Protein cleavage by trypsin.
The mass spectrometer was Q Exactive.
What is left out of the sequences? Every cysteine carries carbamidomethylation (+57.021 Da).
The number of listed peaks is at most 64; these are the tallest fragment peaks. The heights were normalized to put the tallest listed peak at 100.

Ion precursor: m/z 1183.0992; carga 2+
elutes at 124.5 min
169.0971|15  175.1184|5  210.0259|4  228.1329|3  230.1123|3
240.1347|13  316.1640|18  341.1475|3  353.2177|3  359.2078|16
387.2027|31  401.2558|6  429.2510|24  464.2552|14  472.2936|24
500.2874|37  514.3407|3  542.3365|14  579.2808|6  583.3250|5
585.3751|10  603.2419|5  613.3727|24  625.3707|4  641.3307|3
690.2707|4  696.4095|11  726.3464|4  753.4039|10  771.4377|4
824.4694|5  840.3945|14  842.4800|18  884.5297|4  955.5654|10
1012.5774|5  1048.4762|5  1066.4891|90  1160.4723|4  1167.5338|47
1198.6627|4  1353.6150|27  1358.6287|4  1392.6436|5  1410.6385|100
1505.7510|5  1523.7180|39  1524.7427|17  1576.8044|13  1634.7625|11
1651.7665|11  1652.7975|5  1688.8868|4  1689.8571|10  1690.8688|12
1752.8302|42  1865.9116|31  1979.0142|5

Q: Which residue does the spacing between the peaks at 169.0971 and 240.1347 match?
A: The peaks are 71.0376 apart, matching alanine (A) with residue mass 71.0371.

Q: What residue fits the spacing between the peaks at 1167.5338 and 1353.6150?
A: That is a gap of 186.0812, so it matches tryptophan (W) (residue mass 186.0793).

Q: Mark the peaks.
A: 464.2552 [y4], 579.2808 [y5 +D], 726.3464 [y6 +F], 840.3945 [y7 +N], 1066.4891 [y9 +PE], 1167.5338 [y10 +T], 1353.6150 [y11 +W], 1410.6385 [y12 +G], 1523.7180 [y13 +L], 1651.7665 [y14 +Q], 1752.8302 [y15 +T], 1865.9116 [y16 +L], 1979.0142 [y17 +I], 169.0971 [b2 +AP], 240.1347 [b3 +A], 387.2027 [b4 +F], 500.2874 [b5 +I], 613.3727 [b6 +L], 842.4800 [b8 +TQ], 955.5654 [b9 +L], 1012.5774 [b10 +G], 1198.6627 [b11 +W], 1048.4762 [y9-18], 1634.7625 [y14-17], 696.4095 [b7-18], 824.4694 [b8-18], 359.2078 [a4], 472.2936 [a5], 585.3751 [a6], 230.1123 [int TQ], 316.1640 [int PAF], 341.1475 [int PEN], 429.2510 [int PAFI], 542.3365 [int PAFIL], 603.2419 [int PENFD], 690.2707 [int PENFDS]

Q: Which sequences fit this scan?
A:
#1 APAFILTQLGWTPENFDSMVK 0.99

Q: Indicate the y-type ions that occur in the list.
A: y4, y5, y6, y7, y9, y10, y11, y12, y13, y14, y15, y16 and y17.

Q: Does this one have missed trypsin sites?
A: No site was missed.